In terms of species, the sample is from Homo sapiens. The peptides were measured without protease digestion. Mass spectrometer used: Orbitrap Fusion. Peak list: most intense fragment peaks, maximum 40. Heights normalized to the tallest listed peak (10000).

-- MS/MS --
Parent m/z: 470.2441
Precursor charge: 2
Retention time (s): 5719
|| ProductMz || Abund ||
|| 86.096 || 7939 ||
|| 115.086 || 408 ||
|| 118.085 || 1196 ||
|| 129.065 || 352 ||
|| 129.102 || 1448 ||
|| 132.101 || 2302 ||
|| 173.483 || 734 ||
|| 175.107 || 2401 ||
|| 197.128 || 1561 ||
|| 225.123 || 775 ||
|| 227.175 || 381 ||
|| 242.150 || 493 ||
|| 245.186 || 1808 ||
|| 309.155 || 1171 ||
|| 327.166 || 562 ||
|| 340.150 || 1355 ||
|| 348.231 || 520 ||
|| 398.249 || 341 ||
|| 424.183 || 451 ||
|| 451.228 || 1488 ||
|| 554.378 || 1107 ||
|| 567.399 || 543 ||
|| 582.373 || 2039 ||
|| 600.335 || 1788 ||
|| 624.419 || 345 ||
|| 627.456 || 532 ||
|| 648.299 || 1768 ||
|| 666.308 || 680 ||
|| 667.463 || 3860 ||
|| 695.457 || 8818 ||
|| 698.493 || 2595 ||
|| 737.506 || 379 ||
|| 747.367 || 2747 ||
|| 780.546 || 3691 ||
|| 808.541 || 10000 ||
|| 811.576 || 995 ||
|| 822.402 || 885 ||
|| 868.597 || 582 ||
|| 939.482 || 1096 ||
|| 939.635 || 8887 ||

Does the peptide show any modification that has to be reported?
Yes, it is modified: cyclisation to pyroglutamate on the N-terminus.

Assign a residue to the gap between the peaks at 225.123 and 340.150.
Delta = 115.027; match: aspartate (D) (residue mass 115.027).

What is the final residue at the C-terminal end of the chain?
That is valine (V).

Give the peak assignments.
118.09 is y1, 175.11 is y2, 600.34 is y6, 225.12 is b2, 340.15 is b3, 666.31 is b6, 822.40 is b8, 648.30 is b6-H2O, 747.37 is b7-H2O, 197.13 is a2, 939.48 is precursor, 309.16 is internal PQT-H2O, 327.17 is internal PQT, 86.10 is immonium L/I

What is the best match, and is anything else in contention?
1) (-17.03)-QLDPQTVGV 99%

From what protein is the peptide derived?
Transcription elongation factor SPT5 (SUPT5H, O00267), residues 541 to 549.

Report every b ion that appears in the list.
b2, b3, b6 and b8.